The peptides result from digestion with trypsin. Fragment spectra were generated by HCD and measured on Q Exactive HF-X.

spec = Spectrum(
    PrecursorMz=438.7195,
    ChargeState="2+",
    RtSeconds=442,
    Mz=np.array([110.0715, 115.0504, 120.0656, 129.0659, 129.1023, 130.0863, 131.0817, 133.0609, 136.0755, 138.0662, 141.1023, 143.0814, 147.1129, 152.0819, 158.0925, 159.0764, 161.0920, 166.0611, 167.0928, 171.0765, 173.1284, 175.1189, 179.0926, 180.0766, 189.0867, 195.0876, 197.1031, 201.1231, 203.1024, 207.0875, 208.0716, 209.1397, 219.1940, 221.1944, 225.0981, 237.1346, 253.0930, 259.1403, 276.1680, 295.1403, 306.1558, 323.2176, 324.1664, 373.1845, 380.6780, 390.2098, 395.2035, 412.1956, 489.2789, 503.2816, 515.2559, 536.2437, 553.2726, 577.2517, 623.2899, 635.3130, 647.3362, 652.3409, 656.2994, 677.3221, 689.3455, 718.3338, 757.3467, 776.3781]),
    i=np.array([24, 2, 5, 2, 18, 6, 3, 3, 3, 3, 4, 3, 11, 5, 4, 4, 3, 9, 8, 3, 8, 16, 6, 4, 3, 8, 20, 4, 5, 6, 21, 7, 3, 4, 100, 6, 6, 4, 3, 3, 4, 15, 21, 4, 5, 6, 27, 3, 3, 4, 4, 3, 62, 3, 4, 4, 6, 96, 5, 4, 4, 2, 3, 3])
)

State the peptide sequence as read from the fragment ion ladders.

With a charge of 2+, the precursor at m/z 438.7195 amounts to 875.424 Da as a neutral molecule.

y ladder (C-terminus first), start = water + proton (19.018):
y1 175.1189: +156.1011 = R
y2 276.1680: +101.0491 = T
y3 390.2098: +114.0418 = N
y4 553.2726: +163.0628 = Y
y5 652.3409: +99.0683 = V
How far from the last y ion to MH+? 224.09 = tentatively H + S, order unknown

b ions in order from the N-terminus, measured from a proton (1.007):
b2 225.0981: +224.0908 = tentatively H + S, order unknown
b3 324.1664: +99.0683 = V

These steps get as far as <gap 224.0908>VYNTR, leaving the gaps open.

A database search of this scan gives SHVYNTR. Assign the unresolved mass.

SH accounts for the 224.0908 gap (calc. 224.091).
Whole peptide: calculated 875.425 Da, measured 875.424.

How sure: 99%
Fragment ions: 175.1189 y1+ | 276.1680 y2+ | 390.2098 y3+ | 553.2726 y4+ | 652.3409 y5+ | 395.2035 y6++ | 225.0981 b2+ | 324.1664 b3+ | 158.0925 y1-NH3+ | 259.1403 y2-NH3+ | 373.1845 y3-NH3+ | 536.2437 y4-NH3+ | 635.3130 y5-NH3+ | 207.0875 b2-H2O+ | 306.1558 b3-H2O+ | 197.1031 a2+ | 209.1397 internal HV-CO | 237.1346 internal HV | 110.0715 imm. H | 136.0755 imm. Y